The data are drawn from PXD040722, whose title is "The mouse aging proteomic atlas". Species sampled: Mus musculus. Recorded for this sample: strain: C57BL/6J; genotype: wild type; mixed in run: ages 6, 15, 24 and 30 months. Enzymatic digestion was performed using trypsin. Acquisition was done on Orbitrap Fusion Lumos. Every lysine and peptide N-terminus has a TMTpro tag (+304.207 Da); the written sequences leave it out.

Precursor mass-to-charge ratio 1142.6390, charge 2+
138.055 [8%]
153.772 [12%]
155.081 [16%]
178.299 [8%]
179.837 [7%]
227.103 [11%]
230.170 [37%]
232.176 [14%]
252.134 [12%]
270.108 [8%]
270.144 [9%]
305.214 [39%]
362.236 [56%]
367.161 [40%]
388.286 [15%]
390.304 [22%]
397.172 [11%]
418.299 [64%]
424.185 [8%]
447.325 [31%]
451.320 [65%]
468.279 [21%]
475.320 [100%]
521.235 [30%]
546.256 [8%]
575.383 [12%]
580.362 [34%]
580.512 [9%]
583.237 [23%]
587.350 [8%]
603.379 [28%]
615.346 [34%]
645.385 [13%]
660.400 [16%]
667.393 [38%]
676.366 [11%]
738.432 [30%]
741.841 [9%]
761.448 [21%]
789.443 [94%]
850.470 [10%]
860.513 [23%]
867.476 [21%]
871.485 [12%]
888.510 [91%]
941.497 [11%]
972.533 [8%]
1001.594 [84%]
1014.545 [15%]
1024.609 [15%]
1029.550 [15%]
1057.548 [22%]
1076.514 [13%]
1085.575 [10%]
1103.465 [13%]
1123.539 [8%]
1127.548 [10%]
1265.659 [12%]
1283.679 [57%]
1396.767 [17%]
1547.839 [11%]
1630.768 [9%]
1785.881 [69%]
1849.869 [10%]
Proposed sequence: LGQGEVLPTAFEASEK, very high
Calculated monoisotopic mass: 2283.2608 Da | Matched intensity: 60% | Backbone bonds with an ion: 14 of 15 | Protein: Tubulointerstitial nephritis antigen-like (Tinagl1, Q99JR5) | Protein's organism: Mus musculus | Peptide ends: one end was not made by the enzyme | Residues the ladder does not order: P8-T9
Assigned peaks: 252.134 (int PTA-H2O) | 270.144 (int PTA) | 305.214 (cleaved tag) | 390.304 (a1) | 418.299 (b1) | 447.325 (a2) | 451.320 (y1) | 475.320 (b2) | 546.256 (int PTAFE) | 575.383 (a3) | 580.362 (y2) | 603.379 (b3) | 660.400 (b4) | 667.393 (y3) | 738.432 (y4) | 761.448 (a5) | 789.443 (b5) | 860.513 (a6) | 867.476 (y5) | 871.485 (b6-NH3) | 888.510 (b6) | 1001.594 (b7) | 1014.545 (y6) | 1085.575 (y7) | 1265.659 (y9-H2O) | 1283.679 (y9) | 1396.767 (y10)